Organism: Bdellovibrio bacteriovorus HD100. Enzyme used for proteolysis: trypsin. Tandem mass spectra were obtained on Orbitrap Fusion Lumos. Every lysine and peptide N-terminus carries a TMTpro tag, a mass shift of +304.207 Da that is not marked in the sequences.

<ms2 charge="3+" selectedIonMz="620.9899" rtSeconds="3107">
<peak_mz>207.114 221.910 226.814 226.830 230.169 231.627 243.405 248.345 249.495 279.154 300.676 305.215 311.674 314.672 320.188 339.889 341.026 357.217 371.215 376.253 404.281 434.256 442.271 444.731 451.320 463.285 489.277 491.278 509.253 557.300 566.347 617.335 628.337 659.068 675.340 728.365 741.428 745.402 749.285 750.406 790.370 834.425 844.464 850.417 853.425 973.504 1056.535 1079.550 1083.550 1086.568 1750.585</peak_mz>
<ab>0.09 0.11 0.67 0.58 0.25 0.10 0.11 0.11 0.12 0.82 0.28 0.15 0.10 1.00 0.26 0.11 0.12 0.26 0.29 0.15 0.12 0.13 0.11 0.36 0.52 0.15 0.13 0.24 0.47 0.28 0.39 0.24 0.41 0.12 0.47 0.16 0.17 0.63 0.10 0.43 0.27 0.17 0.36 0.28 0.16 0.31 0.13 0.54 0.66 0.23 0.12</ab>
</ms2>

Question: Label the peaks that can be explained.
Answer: y4 489.277, y5 +Q 617.335, y7 +VQ 844.464, y8 +E 973.504, b1 +H 442.271, b2 +D 557.300, b2^2 279.154, b3 +A 628.337, b3^2 314.672, b4 +L 741.428, b4^2 371.215, b5^2 +M[Oxidation] 444.731, b6^2 +E 509.253, y6-NH3 728.365, y9-CH4SO 1056.535, tag ion 305.215

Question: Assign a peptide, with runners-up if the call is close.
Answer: HDALM[Oxidation]EVQQNISR 99%

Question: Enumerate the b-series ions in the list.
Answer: b1, b2, b3, b4, b5 and b6.

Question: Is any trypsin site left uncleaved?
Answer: None were missed.

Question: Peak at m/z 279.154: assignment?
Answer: What appears at m/z 279.154 is b2^2, namely the first 2 residues (HD), charge 2+.